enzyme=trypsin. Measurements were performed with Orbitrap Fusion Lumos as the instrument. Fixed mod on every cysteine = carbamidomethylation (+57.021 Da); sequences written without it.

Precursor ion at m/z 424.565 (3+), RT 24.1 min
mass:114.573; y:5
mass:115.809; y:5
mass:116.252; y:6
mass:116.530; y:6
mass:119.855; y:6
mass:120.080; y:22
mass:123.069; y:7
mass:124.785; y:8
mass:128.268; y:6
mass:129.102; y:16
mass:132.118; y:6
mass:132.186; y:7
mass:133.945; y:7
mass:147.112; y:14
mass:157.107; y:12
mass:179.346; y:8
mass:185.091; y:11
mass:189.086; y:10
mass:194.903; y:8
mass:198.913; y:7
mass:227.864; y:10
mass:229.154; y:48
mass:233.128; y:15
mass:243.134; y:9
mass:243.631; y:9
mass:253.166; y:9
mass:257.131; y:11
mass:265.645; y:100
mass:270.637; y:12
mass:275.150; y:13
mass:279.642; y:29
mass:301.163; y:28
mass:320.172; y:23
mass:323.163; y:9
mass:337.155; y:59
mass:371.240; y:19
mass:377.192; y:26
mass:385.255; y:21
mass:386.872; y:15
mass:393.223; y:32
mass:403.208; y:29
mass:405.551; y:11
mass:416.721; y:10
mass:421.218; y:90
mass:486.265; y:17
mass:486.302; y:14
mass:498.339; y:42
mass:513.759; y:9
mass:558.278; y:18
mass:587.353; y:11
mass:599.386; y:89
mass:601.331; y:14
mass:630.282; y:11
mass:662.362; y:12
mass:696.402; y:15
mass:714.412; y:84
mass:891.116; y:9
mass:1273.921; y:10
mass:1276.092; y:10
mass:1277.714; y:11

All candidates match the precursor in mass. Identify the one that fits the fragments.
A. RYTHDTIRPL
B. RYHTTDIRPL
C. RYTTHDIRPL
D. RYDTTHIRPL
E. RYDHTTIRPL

A, i.e. RYTHDTIRPL. How many b and y ions does each candidate match? 10 for A, 7 for B, 5 for C, 4 for D and 6 for E.

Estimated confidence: 99%
Marked peaks: 229.154 = y2, 270.637 = b4-H2O++, 279.642 = b4++, 320.172 = b2, 337.155 = b5++, 371.240 = int TIR, 385.255 = y3, 393.223 = a3, 403.208 = b3-H2O, 421.218 = b3, 486.265 = int DTIR, 498.339 = y4, 513.759 = b8-NH3++, 558.278 = b4, 599.386 = y5, 696.402 = y6-H2O, 714.412 = y6